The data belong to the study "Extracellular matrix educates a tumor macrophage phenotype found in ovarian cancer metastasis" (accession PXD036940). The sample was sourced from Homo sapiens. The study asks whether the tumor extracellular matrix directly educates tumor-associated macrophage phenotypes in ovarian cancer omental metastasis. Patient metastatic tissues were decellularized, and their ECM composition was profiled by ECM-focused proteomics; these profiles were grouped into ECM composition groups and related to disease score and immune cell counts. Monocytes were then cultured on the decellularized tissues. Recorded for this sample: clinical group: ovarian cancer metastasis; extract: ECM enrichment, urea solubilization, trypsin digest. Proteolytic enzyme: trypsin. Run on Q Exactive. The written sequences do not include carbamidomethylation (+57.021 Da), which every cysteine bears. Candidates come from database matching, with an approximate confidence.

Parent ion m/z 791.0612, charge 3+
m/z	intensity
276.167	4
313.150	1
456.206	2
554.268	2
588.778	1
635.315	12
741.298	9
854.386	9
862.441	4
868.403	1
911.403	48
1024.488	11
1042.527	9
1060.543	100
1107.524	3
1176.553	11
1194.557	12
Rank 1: (carb)-VVHCSDLGLTSVPTNIPFDTR (35%)
Peak labels: y2 +TR (276.167), y5 +PFD (635.315), y7 +NI (862.441), y9 +PT (1060.543), b6 (741.298), b7 +L (854.386), b8 +G (911.403), b8++ (456.206), b9 +L (1024.488), y9-H2O (1042.527), b10-H2O (1107.524), b10-H2O++ (554.268), b11-H2O (1194.557), internal-PTN (313.150)